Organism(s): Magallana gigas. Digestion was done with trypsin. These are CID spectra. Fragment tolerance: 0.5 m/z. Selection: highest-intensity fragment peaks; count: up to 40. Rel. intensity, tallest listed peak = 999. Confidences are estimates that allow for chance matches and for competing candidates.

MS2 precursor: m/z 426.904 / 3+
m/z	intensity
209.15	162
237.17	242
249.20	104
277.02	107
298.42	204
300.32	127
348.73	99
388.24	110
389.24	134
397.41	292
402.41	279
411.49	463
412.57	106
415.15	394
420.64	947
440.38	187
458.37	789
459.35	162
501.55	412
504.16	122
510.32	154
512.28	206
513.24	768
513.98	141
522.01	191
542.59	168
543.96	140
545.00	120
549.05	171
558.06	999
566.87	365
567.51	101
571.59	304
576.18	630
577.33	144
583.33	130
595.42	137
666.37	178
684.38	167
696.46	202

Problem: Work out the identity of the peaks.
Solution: 458.37 y4 | 595.42 y5 | 298.42 y5++ | 696.46 y6 | 348.73 y6++ | 522.01 y9++ | 571.59 y10++ | 237.17 b2 | 512.28 b4 | 583.33 b5 | 684.38 b6 | 411.49 b7++ | 510.32 b9++ | 566.87 b10++ | 666.37 b6-H2O | 402.41 b7-H2O++ | 558.06 b10-H2O++ | 209.15 a2 | 459.35 y4 isotope

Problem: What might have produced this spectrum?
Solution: HVQFATHPTLK 0.99

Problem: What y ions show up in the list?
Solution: y4, y5, y6, y9 and y10.